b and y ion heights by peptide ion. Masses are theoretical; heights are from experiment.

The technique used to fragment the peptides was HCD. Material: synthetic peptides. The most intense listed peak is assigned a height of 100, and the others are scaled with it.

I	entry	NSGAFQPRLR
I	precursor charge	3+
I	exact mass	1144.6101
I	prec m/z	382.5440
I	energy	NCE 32
|m/z|height|assignment|
|:-:|:-:|:-:|
|175.119|54.0|y1|
|202.082|10.0|b2|
|259.104|4.0|b3|
|271.182|36.0|y4++|
|288.203|7.0|y2|
|335.211|28.0|y5++|
|408.746|100.0|y6++|
|444.264|80.0|y7++|
|472.775|65.0|y8++|
|516.291|40.0|y9++|
|541.357|23.0|y4|
|669.415|3.0|y5|
|816.484|2.0|y6|
$$$$

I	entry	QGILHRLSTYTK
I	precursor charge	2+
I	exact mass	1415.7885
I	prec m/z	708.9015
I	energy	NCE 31
|m/z|height|assignment|
|:-:|:-:|:-:|
|147.113|71.9|y1|
|186.087|30.3|b2|
|248.160|100.0|y2|
|299.171|67.4|b3|
|411.224|33.7|y3|
|412.255|6.7|b4|
|453.269|5.6|b8++|
|503.277|16.9|y8++|
|503.793|23.6|b9++|
|512.271|23.6|y4|
|549.314|12.4|b5|
|559.819|31.5|y9++|
|585.325|14.6|b10++|
|599.304|24.7|y5|
|616.362|10.1|y10++|
|635.849|60.7|b11++|
|644.872|34.8|y11++|
|705.415|12.4|b6|
|712.388|15.7|y6|
|868.489|40.5|y7|
|905.532|13.5|b8|
|1005.548|47.2|y8|
|1006.579|39.3|b9|
|1118.632|54.0|y9|
|1169.643|33.7|b10|
|1270.690|15.7|b11|
|1288.737|15.7|y11|
$$$$

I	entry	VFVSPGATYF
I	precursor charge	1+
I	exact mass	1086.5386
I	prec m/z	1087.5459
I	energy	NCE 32
|m/z|height|assignment|
|:-:|:-:|:-:|
|166.086|3.0|y1|
|247.144|46.0|b2|
|329.150|19.0|y2|
|346.213|14.0|b3|
|430.197|6.0|y3|
|433.245|10.0|b4|
|501.234|1.0|y4|
|558.256|1.0|y5|
|587.319|1.0|b6|
|655.309|100.0|y6|
|658.356|5.0|b7|
|742.341|13.0|y7|
|759.404|3.0|b8|
$$$$

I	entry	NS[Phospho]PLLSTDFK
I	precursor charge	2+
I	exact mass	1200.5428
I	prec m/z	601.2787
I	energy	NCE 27
|m/z|height|assignment|
|:-:|:-:|:-:|
|147.113|17.0|y1|
|282.049|47.0|b2|
|294.181|82.0|y2|
|409.208|6.0|y3|
|460.758|51.0|y8++|
|492.185|16.0|b4|
|510.256|16.0|y4|
|597.288|100.0|y5|
|605.269|4.0|b5|
|710.372|84.0|y6|
|823.456|39.0|y7|
|908.376|2.0|b8|
|920.509|89.0|y8|
$$$$

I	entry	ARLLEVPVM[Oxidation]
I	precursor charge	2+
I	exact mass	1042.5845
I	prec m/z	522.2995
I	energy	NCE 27
|m/z|height|assignment|
|:-:|:-:|:-:|
|166.053|86.0|y1|
|265.122|4.0|y2|
|341.716|3.0|b6++|
|362.174|58.0|y3|
|390.242|12.0|b7++|
|454.314|2.0|b4|
|461.243|4.0|y4|
|583.356|19.0|b5|
|682.425|100.0|b6|
|779.477|2.0|b7|
|878.546|89.0|b8|
$$$$

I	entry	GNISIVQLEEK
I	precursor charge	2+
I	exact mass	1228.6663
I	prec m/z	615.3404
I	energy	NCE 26
|m/z|height|assignment|
|:-:|:-:|:-:|
|147.113|3.0|y1|
|172.072|35.0|b2|
|276.155|5.0|y2|
|285.156|16.0|b3|
|372.188|22.0|b4|
|405.198|4.0|y3|
|485.272|12.0|b5|
|518.282|8.0|y4|
|529.808|17.0|y9++|
|584.340|2.0|b6|
|646.341|18.0|y5|
|712.399|2.0|b7|
|745.409|100.0|y6|
|858.493|40.0|y7|
|945.525|70.0|y8|
|1058.609|9.0|y9|
$$$$

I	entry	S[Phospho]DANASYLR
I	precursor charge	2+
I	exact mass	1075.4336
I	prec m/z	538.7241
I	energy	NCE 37
|m/z|height|assignment|
|:-:|:-:|:-:|
|175.119|30.0|y1|
|283.033|8.0|b2|
|288.203|10.0|y2|
|354.070|5.0|b3|
|451.266|21.0|y3|
|538.298|75.0|y4|
|609.336|51.0|y5|
|723.378|100.0|y6|
|794.416|17.0|y7|
|909.442|5.0|y8|
$$$$

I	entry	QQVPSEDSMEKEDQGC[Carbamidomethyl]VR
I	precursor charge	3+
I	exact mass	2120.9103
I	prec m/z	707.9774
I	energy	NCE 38
|m/z|height|assignment|
|:-:|:-:|:-:|
|175.119|36.0|y1|
|257.124|44.0|b2|
|274.187|10.0|y2|
|356.193|16.0|b3|
|434.218|3.0|y3|
|491.239|33.0|y4|
|496.235|15.0|y8++|
|619.298|100.0|y5|
|626.276|3.0|y10++|
|669.792|16.0|y11++|
|727.306|15.0|y12++|
|734.325|59.0|y6|
|791.827|13.0|y13++|
|835.343|45.0|y14++|
|863.368|84.0|y7|
|883.870|51.0|y15++|
|991.463|65.0|y8|
|1120.505|39.0|y9|
|1251.546|18.0|y10|
|1338.578|17.0|y11|
|1453.605|3.0|y12|
$$$$

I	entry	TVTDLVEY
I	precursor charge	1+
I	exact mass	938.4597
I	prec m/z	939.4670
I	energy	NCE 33
|m/z|height|assignment|
|:-:|:-:|:-:|
|182.081|2.3|y1|
|201.123|97.7|b2|
|302.171|25.3|b3|
|311.124|5.7|y2|
|410.192|4.6|y3|
|417.198|100.0|b4|
|530.282|67.8|b5|
|629.350|10.3|b6|
|758.393|4.6|b7|
$$$$

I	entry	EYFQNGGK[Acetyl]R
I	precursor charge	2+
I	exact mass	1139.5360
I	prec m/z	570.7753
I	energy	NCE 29
|m/z|height|assignment|
|:-:|:-:|:-:|
|175.119|20.0|y1|
|293.113|37.0|b2|
|345.224|7.0|y2|
|402.246|10.0|y3|
|424.722|28.0|y7++|
|459.267|60.0|y4|
|506.254|6.0|y8++|
|573.310|100.0|y5|
|701.369|71.0|y6|
|848.437|71.0|y7|
$$$$

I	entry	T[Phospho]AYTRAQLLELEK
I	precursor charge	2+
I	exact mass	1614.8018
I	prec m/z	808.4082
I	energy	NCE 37
|m/z|height|assignment|
|:-:|:-:|:-:|
|147.113|100.0|y1|
|276.155|73.0|y2|
|389.239|69.0|y3|
|518.282|34.0|y4|
|600.851|6.0|y10++|
|631.366|17.0|y5|
|717.901|48.0|y12++|
|744.450|7.0|y6|
|872.509|4.0|y7|
|943.546|9.0|y8|
|1200.695|9.0|y10|
|1363.758|7.0|y11|
$$$$

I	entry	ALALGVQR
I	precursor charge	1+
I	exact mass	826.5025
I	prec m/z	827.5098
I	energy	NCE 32
|m/z|height|assignment|
|:-:|:-:|:-:|
|175.119|100.0|y1|
|185.128|24.0|b2|
|256.166|67.0|b3|
|303.178|16.0|y2|
|369.250|12.0|b4|
|426.271|39.0|b5|
|459.267|15.0|y4|
|525.340|30.0|b6|
|572.352|17.0|y5|
$$$$

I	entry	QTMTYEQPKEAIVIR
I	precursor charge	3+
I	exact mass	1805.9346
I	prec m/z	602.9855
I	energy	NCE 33
|m/z|height|assignment|
|:-:|:-:|:-:|
|175.119|25.0|y1|
|230.114|11.0|b2|
|288.203|8.0|y2|
|387.271|9.0|y3|
|414.769|6.0|y7++|
|463.295|28.0|y8++|
|500.355|9.0|y4|
|527.324|3.0|y9++|
|571.393|24.0|y5|
|591.846|14.0|y10++|
|673.377|43.0|y11++|
|700.435|45.0|y6|
|723.901|44.0|y12++|
|789.421|28.0|y13++|
|828.530|15.0|y7|
|839.945|7.0|y14++|
|925.583|100.0|y8|
|1053.641|11.0|y9|
|1182.684|5.0|y10|
$$$$